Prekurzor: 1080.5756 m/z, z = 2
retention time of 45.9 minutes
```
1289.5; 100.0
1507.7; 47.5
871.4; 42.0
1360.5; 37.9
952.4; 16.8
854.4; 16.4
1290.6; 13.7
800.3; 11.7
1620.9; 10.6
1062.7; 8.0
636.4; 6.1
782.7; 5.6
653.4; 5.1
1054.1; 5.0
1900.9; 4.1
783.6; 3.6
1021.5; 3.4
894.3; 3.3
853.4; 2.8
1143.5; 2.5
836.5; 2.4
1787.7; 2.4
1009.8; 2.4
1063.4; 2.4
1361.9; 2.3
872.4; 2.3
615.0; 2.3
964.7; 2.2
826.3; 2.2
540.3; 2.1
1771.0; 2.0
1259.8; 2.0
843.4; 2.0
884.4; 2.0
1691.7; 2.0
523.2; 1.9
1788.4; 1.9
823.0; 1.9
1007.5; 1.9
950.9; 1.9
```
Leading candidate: AANPDAIFAPGNFTESALIIK
Probability: 99%
Also possible: none
Modifications: none; Formula: C99H154N24O30; Monoisotopic mass: 2159.1263 Da; Mass error: +4.8 ppm; Share of listed intensity explained: 82%; Measured neutral mass: 2159.137 Da
Annotated peaks:
```
1289.5; 100.0 (y12)
1507.7; 47.5 (y14)
871.4; 42.0 (b9)
1360.5; 37.9 (y13)
952.4; 16.8 (y18^2)
854.4; 16.4 (b9-NH3)
1290.6; 13.7 (y12 isotope)
800.3; 11.7 (b8)
1620.9; 10.6 (y15)
1062.7; 8.0 (unknown)
636.4; 6.1 (unknown)
782.7; 5.6 (unknown)
653.4; 5.1 (b7)
1054.1; 5.0 (unknown)
1900.9; 4.1 (b19)
783.6; 3.6 (unknown)
1021.5; 3.4 (y9)
894.3; 3.3 (unknown)
853.4; 2.8 (b9-H2O)
1143.5; 2.5 (unknown)
836.5; 2.4 (unknown)
1787.7; 2.4 (b18)
1009.8; 2.4 (unknown)
1063.4; 2.4 (unknown)
1361.9; 2.3 (unknown)
872.4; 2.3 (b9 isotope)
615.0; 2.3 (unknown)
964.7; 2.2 (unknown)
826.3; 2.2 (unknown)
540.3; 2.1 (unknown)
1771.0; 2.0 (unknown)
1259.8; 2.0 (unknown)
843.4; 2.0 (a9)
884.4; 2.0 (unknown)
1691.7; 2.0 (unknown)
523.2; 1.9 (unknown)
1788.4; 1.9 (unknown)
823.0; 1.9 (unknown)
1007.5; 1.9 (unknown)
950.9; 1.9 (unknown)
```

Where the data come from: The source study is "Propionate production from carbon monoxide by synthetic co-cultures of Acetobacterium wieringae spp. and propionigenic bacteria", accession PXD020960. Species in the dataset: Acetobacterium wieringae and Anaerotignum neopropionicum DSM 3847. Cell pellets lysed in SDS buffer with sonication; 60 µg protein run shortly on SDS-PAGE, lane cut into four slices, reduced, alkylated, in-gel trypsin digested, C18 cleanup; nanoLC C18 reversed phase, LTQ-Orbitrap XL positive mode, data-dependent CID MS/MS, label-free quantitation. Enzyme: trypsin. Peptides were fragmented with CID. Fragments were measured at unit resolution, so match them within 0.5 m/z.